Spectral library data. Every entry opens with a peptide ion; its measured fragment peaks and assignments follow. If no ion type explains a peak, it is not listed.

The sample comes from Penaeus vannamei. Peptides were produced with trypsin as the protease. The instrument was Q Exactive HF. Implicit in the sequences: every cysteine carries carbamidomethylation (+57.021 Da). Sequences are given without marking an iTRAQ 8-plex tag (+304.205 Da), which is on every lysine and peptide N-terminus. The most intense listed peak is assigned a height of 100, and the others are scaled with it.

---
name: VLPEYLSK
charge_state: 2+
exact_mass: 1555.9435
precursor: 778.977
mass_to_charge: [1153.678,1040.591,538.349,517.364,489.370,451.315,404.279,376.286,136.076]
height: [12,31,16,46,10,63,100,14,29]
label: ["y7+","y6+","y2+","b2+","a2+","y1+","b1+","a1+","Imm-Y"]
Estimated probability: 0.90

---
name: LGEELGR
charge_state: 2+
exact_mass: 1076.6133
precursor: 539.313
mass_to_charge: [733.397,660.328,604.356,530.307,474.267,418.293,390.296,345.223,316.112,232.138,175.119,158.092,112.086,102.055]
height: [29,100,18,17,27,70,11,38,11,14,80,21,17,12]
label: ["b4+","y6+","b3+","precursor-H2O++","y4+","b1+","a1+","y3+","internal-GEE","y2+","y1+","y1-NH3+","Imm-R-NH3","Imm-E"]
Estimated probability: 0.95

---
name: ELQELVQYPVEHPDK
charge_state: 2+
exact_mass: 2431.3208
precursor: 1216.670
mass_to_charge: [1515.808,1416.752,1399.715,1307.712,1288.684,1144.651,1127.618,1125.618,1016.593,929.504,917.524,804.439,800.458,782.452,776.441,675.400,663.396,566.343,547.336,519.344,463.226,451.316,434.253,136.076,110.071]
height: [8,6,12,27,19,42,7,45,45,9,51,55,19,7,8,32,100,12,32,8,7,76,72,12,24]
label: ["y10+","y9+","y9-NH3+","b8+","y8+","b7+","b7-NH3+","y7+","b6+","y5+","b5+","b4+","y4+","y4-H2O+","a4+","b3+","y3+","y2+","b2+","a2+","internal-PVEH","y1+","b1+","Imm-Y","Imm-H"]
Estimated probability: 0.99

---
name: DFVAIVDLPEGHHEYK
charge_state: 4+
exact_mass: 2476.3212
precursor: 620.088
mass_to_charge: [880.493,850.492,764.888,743.421,737.419,707.372,666.376,650.831,614.376,567.305,451.314,430.170,420.235,305.209,136.076,110.071]
height: [27,35,39,18,100,39,85,97,31,70,75,19,48,31,29,58]
label: ["y4+","b5+","y10++","y3+","b4+","y9++","b3+","y8++","y2+","b2+","y1+","internal-HEY","b1+","intact tag","Imm-Y","Imm-H"]
Estimated probability: 0.99

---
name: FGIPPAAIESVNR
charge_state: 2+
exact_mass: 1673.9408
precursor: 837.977
mass_to_charge: [1223.671,1053.567,1036.533,956.511,622.385,594.388,579.309,527.285,509.300,475.262,452.276,424.283,305.209,175.119,158.093,102.055]
height: [20,100,10,11,47,37,6,7,75,15,60,19,22,32,6,7]
label: ["y12+","y10+","y10-NH3+","y9+","b3+","a3+","internal-PPAAIE","y10++","b2+","y4+","b1+","a1+","intact tag","y1+","y1-NH3+","Imm-E"]
Estimated probability: 0.99